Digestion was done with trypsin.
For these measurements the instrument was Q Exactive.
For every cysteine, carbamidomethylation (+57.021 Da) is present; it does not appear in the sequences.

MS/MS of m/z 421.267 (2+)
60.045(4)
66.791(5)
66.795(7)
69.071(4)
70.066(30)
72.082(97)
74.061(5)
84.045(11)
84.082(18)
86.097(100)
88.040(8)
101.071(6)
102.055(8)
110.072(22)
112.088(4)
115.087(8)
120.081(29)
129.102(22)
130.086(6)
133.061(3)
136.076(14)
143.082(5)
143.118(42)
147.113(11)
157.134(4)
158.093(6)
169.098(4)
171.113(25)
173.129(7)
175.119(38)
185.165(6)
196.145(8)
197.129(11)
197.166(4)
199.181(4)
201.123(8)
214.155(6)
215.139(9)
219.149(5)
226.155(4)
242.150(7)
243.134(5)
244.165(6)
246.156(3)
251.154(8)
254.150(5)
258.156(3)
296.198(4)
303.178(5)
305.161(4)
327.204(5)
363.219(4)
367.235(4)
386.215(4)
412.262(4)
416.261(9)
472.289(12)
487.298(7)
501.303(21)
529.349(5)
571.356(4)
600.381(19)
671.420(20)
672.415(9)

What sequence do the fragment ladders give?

The precursor at m/z 421.267, charge 2+, has a neutral mass of 840.519 Da.

From a start of water plus a proton (19.018), the y ions read from the C-terminal end:
y1 175.119: +156.101 = R
y2 303.178: +128.059 = Q
y3 416.261: +113.083 = L/I
y4 529.349: +113.088 = L/I
y5 600.381: +71.032 = A
y6 671.420: +71.039 = A
Step from the last y ion to MH+: 170.11 = a gap that may be A + V, or G + L/I (this step gives no order)

The b series is read from the N-terminus and starts from a proton (1.007):
b2 171.113: +170.106 = a gap that may be A + V, or G + L/I (this step gives no order)
b3 242.150: +71.037 = A

Putting the steps together: <170.106>AALLQR. This is not a full sequence. Read L as L or I.

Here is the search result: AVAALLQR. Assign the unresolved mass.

- AV: calculated 170.106, observed 170.106
Its calculated mass is 840.518 Da, and the precursor gives 840.519.

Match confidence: 0.99
Peak annotations: 72.082 is Imm-V; 84.045 is Imm-Q-NH3; 86.097 is Imm-L/I; 101.071 is Imm-Q; 112.088 is Imm-R-NH3; 115.087 is int. AA-CO; 143.082 is int. AA; 143.118 is a2; 158.093 is y1-NH3; 171.113 is b2; 175.119 is y1; 214.155 is a3; 242.150 is b3; 303.178 is y2; 412.262 is prec-H2O++; 416.261 is y3; 529.349 is y4; 600.381 is y5; 671.420 is y6